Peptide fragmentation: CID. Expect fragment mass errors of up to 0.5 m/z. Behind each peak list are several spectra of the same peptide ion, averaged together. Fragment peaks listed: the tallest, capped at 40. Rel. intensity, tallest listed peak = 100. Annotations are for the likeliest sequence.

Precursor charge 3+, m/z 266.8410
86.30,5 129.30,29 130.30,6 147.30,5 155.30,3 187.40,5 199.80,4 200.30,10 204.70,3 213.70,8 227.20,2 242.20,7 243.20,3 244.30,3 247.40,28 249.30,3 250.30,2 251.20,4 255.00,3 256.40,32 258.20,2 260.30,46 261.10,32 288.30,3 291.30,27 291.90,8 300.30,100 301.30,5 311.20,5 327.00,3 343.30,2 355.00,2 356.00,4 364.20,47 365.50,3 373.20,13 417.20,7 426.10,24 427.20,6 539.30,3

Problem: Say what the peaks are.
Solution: 260.30 = y2; 373.20 = y3; 300.30 = y5++; 364.20 = y6++; 200.30 = b2; 426.10 = b4; 213.70 = b4++; 539.30 = b5; 291.30 = y5-H2O++; 427.20 = b4 isotope

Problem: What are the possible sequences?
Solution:
1. AKPEIIK: almost certain, 99%

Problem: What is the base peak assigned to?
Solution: Peak at m/z 300.30, assigned y5++: the last 5 residues (PEIIK), charge 2+.

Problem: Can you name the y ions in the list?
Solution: y2, y3, y5 and y6.